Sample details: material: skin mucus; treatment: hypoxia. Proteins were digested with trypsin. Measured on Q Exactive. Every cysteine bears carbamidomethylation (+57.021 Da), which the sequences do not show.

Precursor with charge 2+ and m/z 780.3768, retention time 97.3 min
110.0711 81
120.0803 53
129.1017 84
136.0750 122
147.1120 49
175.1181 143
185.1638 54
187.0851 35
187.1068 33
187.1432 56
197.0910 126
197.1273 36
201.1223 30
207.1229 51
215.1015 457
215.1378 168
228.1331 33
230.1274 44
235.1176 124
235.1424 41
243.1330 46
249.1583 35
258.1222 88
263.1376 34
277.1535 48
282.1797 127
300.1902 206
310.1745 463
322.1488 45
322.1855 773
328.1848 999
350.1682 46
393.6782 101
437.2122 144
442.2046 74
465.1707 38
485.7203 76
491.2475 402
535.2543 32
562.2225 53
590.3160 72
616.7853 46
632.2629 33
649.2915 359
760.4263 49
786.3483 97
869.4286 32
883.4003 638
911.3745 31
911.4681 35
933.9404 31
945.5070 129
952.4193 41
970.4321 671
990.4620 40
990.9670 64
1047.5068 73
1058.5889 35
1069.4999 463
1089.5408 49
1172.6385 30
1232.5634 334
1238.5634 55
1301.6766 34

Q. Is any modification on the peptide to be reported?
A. Yes: acetylation on the N-terminus.

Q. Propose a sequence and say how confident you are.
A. (ac)-ATLYVSPHPDDFR (99%)

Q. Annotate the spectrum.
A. H immonium = 110.07 | F immonium = 120.08 | Y immonium = 136.08 | y1+ = 175.12 | a2+ = 187.11 | internal TL-CO = 187.14 | b2-H2O+ = 197.09 | internal TL-H2O = 197.13 | internal PH-CO = 207.12 | b2+ = 215.10 | internal TL = 215.14 | internal PH = 235.12 | internal YV-CO = 235.14 | internal LY-CO = 249.16 | internal YV = 263.14 | internal LY = 277.15 | a3+ = 300.19 | b3-H2O+ = 310.17 | internal SPH = 322.15 | y2+ = 322.19 | b3+ = 328.18 | internal YVS = 350.17 | y6++ = 393.68 | y3+ = 437.21 | y7++ = 442.20 | internal HPDD = 465.17 | y8++ = 485.72 | b4+ = 491.25 | y9++ = 535.25 | internal PHPDD = 562.22 | b5+ = 590.32 | y10++ = 616.79 | y5-NH3+ = 632.26 | y5+ = 649.29 | y6+ = 786.35 | y7+ = 883.40 | y8-H2O+ = 952.42 | y8+ = 970.43 | y9+ = 1069.50 | y10+ = 1232.56 | b11+ = 1238.56

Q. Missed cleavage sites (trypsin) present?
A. Missed sites: 0.